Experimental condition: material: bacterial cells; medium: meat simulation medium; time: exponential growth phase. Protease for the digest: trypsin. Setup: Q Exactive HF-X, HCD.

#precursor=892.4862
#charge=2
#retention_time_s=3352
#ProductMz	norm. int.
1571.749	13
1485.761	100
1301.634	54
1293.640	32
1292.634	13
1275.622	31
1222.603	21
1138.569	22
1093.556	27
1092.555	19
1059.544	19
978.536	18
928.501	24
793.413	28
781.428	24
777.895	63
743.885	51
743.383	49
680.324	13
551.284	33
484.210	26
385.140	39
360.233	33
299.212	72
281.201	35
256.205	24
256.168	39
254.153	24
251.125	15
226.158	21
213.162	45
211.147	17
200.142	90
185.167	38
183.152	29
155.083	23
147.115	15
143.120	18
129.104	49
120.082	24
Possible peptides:
- AKVPLSEMFGYATTLR (strong, 90%)
PTMs: none
Elemental formula: C81H130N20O23S
Error: +13.4 ppm
Share of listed intensity explained: 39%
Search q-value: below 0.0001
Measured neutral mass: 1782.958 Da
Stretches of unproven order: A1-K2, P4-L5, S6-E7, G10-R16
Labelled peaks:
120.08 → Imm-F
200.14 → b2
281.20 → b3-H2O
299.21 → b3
743.38 → y13++
743.89 → y13++ 13C
781.43 → y7
928.50 → y8
1059.54 → y9
1275.62 → y11
1485.76 → y13
Likely also present: VIFMAEGEILEDSTTK, 2+, precursor 891.96. Ions: y1 147.12, b2 213.16, b3 360.23, y6 680.32, y10 1092.56, y12 1292.63